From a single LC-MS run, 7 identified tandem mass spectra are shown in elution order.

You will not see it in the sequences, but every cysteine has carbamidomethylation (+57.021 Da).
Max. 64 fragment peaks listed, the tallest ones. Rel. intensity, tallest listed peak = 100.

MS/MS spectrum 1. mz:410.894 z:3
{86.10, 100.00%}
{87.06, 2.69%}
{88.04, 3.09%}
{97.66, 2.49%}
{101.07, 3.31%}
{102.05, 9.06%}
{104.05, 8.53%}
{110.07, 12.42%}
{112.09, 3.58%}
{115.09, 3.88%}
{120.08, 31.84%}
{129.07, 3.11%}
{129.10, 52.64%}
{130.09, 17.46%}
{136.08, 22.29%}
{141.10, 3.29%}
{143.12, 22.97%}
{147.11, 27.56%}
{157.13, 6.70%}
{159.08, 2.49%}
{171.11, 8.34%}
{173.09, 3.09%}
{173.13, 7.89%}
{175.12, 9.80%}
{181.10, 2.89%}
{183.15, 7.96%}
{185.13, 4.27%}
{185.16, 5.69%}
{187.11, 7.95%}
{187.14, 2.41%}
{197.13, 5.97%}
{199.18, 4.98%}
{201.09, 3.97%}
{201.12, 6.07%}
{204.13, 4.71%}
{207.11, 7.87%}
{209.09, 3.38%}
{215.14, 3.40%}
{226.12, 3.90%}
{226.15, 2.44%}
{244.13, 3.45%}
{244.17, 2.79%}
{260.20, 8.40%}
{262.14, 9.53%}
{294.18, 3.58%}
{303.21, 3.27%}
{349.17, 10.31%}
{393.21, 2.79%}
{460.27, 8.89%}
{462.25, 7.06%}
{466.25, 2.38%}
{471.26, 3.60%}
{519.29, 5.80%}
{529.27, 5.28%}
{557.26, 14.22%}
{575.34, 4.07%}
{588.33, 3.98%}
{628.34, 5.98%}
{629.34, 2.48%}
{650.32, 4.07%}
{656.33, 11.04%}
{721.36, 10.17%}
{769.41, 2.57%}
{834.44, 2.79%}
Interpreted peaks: 86.10 (imm(L/I)) | 88.04 (imm(D)) | 102.05 (a1) | 112.09 (imm(R-NH3)) | 129.10 (y1-H2O) | 130.09 (y1-NH3) | 147.11 (y1) | 244.13 (y2-H2O) | 262.14 (y2) | 349.17 (y3) | 462.25 (y4) | 529.27 (a5) | 557.26 (b5) | 575.34 (y5) | 628.34 (a6) | 656.33 (b6) | 769.41 (b7)
Suggested sequence: EREAAVLLSDK, probability 0.99
Stretches of unproven order: E1-A5

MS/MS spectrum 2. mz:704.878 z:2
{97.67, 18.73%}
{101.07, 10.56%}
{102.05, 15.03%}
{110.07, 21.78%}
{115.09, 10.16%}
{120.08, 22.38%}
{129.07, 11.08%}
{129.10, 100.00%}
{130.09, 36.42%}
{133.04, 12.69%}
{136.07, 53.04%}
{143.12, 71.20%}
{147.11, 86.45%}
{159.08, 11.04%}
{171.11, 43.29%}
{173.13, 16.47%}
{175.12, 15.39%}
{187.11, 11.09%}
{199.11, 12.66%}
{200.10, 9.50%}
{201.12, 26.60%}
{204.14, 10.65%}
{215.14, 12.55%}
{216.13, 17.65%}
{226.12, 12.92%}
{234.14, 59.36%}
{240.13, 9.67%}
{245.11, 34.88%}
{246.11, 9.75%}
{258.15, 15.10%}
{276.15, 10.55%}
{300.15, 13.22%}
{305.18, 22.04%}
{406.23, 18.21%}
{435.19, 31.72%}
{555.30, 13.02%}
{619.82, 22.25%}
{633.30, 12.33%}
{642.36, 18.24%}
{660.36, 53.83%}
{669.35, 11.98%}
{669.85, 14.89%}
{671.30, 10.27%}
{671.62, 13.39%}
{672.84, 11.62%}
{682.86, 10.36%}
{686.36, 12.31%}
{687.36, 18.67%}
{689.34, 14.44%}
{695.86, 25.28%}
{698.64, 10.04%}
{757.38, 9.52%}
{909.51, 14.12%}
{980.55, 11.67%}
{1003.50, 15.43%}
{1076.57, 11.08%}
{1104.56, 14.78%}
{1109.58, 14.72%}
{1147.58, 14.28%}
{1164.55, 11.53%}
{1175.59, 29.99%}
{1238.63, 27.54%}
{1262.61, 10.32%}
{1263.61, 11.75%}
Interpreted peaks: 102.05 (imm(E)) | 120.08 (imm(F)) | 129.10 (y1-H2O) | 130.09 (y1-NH3) | 143.12 (a2) | 147.11 (y1) | 159.08 (AS internal) | 171.11 (b2) | 173.13 (VT-CO internal) | 201.12 (VT internal) | 216.13 (y2-H2O) | 234.14 (y2) | 300.15 (b3) | 305.18 (y3) | 406.23 (y4) | 555.30 (y10^2+) | 619.82 (y11^2+) | 669.35 (y12^2+) | 669.85 (y12^2+ iso1) | 695.86 (prec-H2O^2+) | 757.38 (b7) | 909.51 (y8) | 980.55 (y9) | 1003.50 (b9) | 1076.57 (a10) | 1104.56 (b10) | 1109.58 (y10) | 1175.59 (b11) | 1238.63 (y11) | 1262.61 (b12) | 1263.61 (b12 iso1)
Suggested sequence: AVEEATRFVTASK, probability 0.99
Stretches of unproven order: T6-R7, F8-V9

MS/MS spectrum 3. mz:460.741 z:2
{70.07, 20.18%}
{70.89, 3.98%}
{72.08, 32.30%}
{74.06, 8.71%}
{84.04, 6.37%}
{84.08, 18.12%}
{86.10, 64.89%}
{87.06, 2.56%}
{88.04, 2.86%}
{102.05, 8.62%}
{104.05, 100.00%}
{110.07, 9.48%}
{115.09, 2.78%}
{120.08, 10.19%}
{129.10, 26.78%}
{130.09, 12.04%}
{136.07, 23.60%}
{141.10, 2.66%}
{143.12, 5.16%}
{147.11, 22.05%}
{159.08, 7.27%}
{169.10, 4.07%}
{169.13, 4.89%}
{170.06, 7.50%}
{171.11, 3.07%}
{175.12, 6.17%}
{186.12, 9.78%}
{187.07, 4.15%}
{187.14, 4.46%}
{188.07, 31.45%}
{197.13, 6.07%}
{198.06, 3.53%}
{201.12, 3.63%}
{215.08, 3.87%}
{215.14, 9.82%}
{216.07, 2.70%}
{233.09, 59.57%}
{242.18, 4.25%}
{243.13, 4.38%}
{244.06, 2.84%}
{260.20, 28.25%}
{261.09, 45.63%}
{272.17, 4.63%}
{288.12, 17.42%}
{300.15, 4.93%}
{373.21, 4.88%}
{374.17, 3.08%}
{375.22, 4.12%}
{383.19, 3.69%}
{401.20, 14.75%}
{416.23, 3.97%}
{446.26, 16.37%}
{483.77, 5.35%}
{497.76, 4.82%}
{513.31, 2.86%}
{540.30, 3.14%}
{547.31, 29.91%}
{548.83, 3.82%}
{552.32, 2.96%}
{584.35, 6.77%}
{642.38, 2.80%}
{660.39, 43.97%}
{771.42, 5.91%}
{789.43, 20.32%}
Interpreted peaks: 74.06 (imm(T)) | 84.04 (imm(E-H2O)) | 84.08 (imm(K-NH3)) | 86.10 (imm(L/I)) | 102.05 (imm(E)) | 104.05 (imm(M)) | 129.10 (y1-H2O) | 130.09 (y1-NH3) | 147.11 (y1) | 159.08 (TG internal) | 187.07 (GE internal) | 187.14 (LT-CO internal) | 197.13 (LT-H2O internal) | 215.14 (LT internal) | 233.09 (a2) | 242.18 (y2-H2O) | 243.13 (EL internal) | 260.20 (y2) | 261.09 (b2) | 288.12 (TGE internal) | 300.15 (GEL internal) | 374.17 (b3) | 401.20 (ELTG internal) | 446.26 (y4) | 547.31 (y5) | 642.38 (y6-H2O) | 660.39 (y6) | 771.42 (y7-H2O) | 789.43 (y7)
Suggested sequence: MELTGELK, probability 0.99
Stretches of unproven order: G5-E6

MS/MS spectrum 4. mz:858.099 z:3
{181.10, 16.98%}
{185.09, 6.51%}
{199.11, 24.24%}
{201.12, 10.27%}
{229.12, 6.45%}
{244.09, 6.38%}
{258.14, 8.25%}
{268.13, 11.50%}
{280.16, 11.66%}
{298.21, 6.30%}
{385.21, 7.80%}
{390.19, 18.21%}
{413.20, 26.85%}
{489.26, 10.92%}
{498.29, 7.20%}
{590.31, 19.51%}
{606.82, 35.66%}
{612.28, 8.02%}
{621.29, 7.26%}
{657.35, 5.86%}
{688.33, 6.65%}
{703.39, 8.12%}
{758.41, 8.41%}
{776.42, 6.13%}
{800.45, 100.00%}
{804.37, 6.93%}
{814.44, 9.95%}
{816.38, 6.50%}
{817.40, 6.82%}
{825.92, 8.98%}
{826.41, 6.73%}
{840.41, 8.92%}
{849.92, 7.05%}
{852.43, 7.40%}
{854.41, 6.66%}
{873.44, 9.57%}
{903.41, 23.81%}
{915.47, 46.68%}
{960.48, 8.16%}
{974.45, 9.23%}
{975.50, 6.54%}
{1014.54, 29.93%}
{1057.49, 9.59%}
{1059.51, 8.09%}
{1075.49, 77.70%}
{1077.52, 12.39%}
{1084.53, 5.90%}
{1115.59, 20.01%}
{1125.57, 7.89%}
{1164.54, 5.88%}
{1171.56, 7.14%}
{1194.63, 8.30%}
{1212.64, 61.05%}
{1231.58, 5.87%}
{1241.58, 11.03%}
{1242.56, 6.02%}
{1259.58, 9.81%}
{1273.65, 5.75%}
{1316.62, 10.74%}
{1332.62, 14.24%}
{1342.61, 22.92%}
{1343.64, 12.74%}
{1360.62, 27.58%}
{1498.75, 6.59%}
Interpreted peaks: 181.10 (TP-H2O internal) | 185.09 (PS internal) | 199.11 (TP internal) | 201.12 (TV internal) | 244.09 (GGE internal) | 258.14 (y2-H2O) | 390.19 (y4) | 413.20 (PTVD internal) | 489.26 (y5) | 590.31 (y6) | 606.82 (y12^2+) | 621.29 (b13-H2O^2+) | 657.35 (y13^2+) | 703.39 (y7) | 758.41 (b8) | 800.45 (y8) | 873.44 (b9) | 915.47 (y9) | 960.48 (b10) | 1014.54 (y10) | 1057.49 (b11-H2O) | 1075.49 (b11) | 1084.53 (y21-NH3^2+) | 1115.59 (y11) | 1194.63 (y12-H2O) | 1212.64 (y12) | 1231.58 (a13) | 1241.58 (b13-H2O) | 1242.56 (b13-NH3) | 1259.58 (b13) | 1332.62 (a14) | 1342.61 (b14-H2O) | 1360.62 (b14)
Suggested sequence: TASGATLRDSDPSTPTVDPLTVGGEK, probability 0.99
Stretches of unproven order: T1-R8, P12-S13, G23-K26

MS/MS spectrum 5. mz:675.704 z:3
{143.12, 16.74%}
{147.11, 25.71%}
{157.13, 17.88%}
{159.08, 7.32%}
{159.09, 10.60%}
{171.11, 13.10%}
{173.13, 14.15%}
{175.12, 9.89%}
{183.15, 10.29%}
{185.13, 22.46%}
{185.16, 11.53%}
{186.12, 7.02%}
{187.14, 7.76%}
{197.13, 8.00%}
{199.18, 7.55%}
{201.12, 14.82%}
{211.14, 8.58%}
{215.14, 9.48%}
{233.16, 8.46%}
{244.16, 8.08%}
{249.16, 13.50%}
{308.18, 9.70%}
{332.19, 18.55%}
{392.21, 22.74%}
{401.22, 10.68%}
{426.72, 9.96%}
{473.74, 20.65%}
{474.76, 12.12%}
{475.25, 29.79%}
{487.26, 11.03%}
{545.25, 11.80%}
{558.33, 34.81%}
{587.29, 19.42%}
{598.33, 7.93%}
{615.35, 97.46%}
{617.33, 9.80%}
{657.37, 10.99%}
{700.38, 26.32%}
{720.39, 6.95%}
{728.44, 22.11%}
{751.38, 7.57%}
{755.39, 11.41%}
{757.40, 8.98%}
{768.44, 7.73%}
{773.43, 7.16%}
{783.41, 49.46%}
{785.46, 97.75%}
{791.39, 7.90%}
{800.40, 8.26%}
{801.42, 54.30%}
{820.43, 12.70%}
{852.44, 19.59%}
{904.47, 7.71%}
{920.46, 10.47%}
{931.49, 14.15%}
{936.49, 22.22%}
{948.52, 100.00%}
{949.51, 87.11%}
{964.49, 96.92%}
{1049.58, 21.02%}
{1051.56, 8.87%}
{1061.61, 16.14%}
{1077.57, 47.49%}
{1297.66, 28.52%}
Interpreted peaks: 143.12 (VA-CO internal) | 147.11 (y1) | 157.13 (AL-CO internal) | 171.11 (VA internal) | 185.13 (AL internal) | 187.14 (LT-CO internal) | 197.13 (LT-H2O internal) | 215.14 (LT internal) | 308.18 (y6^2+) | 392.21 (b7-H2O^2+) | 401.22 (b7^2+) | 473.74 (b8-H2O^2+) | 474.76 (y9^2+) | 558.33 (y5) | 587.29 (b5) | 598.33 (y6-NH3) | 615.35 (y6) | 700.38 (b6) | 728.44 (y7) | 768.44 (y8-NH3) | 773.43 (a7) | 783.41 (b7-H2O) | 785.46 (y8) | 801.42 (b7) | 931.49 (y9-NH3) | 936.49 (a8) | 948.52 (y9) | 964.49 (b8) | 1049.58 (a9) | 1061.61 (y10) | 1077.57 (b9) | 1297.66 (b11)
Suggested sequence: RMEVALTYIYGIGPARSK, probability 0.99
Stretches of unproven order: R1-A5, P14-S17

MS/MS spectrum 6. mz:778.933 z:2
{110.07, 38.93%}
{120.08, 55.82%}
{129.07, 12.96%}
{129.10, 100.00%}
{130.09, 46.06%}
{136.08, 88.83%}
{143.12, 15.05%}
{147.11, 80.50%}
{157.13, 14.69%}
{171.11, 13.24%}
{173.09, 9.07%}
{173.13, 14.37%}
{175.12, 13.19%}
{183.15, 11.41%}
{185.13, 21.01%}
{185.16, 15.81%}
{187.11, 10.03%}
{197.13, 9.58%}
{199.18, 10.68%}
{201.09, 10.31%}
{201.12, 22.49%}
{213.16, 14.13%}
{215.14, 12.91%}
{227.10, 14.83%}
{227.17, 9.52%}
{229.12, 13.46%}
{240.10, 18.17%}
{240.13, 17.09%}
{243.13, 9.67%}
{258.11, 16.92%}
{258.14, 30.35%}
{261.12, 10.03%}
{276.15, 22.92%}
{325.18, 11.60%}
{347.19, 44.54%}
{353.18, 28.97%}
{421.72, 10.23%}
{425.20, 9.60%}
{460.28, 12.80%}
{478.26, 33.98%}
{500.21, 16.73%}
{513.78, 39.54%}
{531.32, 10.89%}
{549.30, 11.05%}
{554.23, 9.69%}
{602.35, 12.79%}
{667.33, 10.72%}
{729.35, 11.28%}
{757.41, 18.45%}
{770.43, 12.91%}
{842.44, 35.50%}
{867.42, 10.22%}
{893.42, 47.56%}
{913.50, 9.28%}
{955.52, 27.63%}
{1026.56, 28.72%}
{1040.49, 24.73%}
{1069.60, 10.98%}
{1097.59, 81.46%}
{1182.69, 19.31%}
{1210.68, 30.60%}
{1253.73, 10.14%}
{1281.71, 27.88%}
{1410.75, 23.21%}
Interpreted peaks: 129.10 (y1-H2O) | 130.09 (y1-NH3) | 147.11 (y1) | 157.13 (IA-CO internal) | 173.09 (AE-CO internal) | 185.13 (IA internal) | 199.18 (LI-CO internal) | 201.09 (AE internal) | 201.12 (a2) | 215.14 (EL-CO internal) | 227.17 (LI internal) | 229.12 (b2) | 243.13 (EL internal) | 258.14 (y2-H2O) | 276.15 (y2) | 347.19 (y3) | 421.72 (b7^2+) | 460.28 (y4) | 478.26 (b8^2+) | 513.78 (b9^2+) | 531.32 (y5) | 549.30 (b10^2+) | 602.35 (y6) | 729.35 (b6) | 842.44 (b7) | 955.52 (b8) | 1026.56 (b9) | 1069.60 (a10) | 1097.59 (b10) | 1182.69 (a11) | 1210.68 (b11) | 1281.71 (b12) | 1410.75 (b13)
Suggested sequence: [Acetyl]-SVNRTELIAAIAEK, probability 0.99
Stretches of unproven order: S1-V2, N3-E6

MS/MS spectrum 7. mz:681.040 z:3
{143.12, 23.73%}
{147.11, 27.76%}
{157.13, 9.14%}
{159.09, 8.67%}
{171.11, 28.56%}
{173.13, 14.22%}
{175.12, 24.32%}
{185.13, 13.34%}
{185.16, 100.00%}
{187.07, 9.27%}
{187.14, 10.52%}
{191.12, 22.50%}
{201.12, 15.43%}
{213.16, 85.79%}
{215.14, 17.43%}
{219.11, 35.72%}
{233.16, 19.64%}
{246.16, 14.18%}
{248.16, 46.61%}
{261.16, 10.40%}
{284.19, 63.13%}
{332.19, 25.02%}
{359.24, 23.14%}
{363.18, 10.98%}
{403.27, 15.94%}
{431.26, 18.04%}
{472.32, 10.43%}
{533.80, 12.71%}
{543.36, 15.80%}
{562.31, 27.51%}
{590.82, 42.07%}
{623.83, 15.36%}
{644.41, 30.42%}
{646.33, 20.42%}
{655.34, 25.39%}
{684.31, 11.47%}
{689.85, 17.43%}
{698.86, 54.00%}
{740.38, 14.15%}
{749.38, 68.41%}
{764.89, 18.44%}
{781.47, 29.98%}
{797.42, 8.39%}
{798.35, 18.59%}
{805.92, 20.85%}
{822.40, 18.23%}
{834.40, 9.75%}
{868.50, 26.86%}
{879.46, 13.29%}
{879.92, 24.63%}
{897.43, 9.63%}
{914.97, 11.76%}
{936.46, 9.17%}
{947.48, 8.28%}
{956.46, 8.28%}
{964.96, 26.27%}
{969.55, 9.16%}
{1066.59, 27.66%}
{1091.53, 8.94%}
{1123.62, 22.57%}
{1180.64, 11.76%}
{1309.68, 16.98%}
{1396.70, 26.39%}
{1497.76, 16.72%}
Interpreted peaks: 157.13 (IA-CO internal) | 175.12 (y1) | 185.13 (IA internal) | 185.16 (a2) | 187.07 (EG internal) | 187.14 (IT-CO internal) | 191.12 (AF-CO internal) | 213.16 (b2) | 215.14 (IT internal) | 219.11 (AF internal) | 233.16 (FI-CO internal) | 246.16 (y2) | 261.16 (FI internal) | 284.19 (b3) | 332.19 (IAF internal) | 359.24 (y3) | 403.27 (a4) | 431.26 (b4) | 472.32 (y4) | 533.80 (y10^2+) | 543.36 (y5) | 562.31 (y11^2+) | 590.82 (y12^2+) | 644.41 (y6) | 646.33 (y13-H2O^2+) | 655.34 (y13^2+) | 689.85 (y14-H2O^2+) | 698.86 (y14^2+) | 740.38 (y15-H2O^2+) | 749.38 (y15^2+) | 781.47 (y7) | 805.92 (y16^2+) | 868.50 (y8) | 879.46 (y17^2+) | 914.97 (y18^2+) | 969.55 (y9) | 1066.59 (y10) | 1123.62 (y11) | 1180.64 (y12) | 1309.68 (y13) | 1396.70 (y14) | 1497.76 (y15)
Suggested sequence: VIAFITSEGGPTSHTAILAR, probability 0.99
Stretches of unproven order: V1-I2

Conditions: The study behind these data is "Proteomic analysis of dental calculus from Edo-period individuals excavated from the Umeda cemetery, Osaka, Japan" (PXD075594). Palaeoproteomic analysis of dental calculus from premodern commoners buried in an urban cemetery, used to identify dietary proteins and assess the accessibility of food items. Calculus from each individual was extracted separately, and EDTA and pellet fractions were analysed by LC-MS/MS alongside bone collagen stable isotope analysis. Conditions of this sample: organism: Homo sapiens; material: dental calculus (archaeological). The digest was prepared with trypsin. Mass spectrometer: Q Exactive Plus. Fragmentation method: HCD.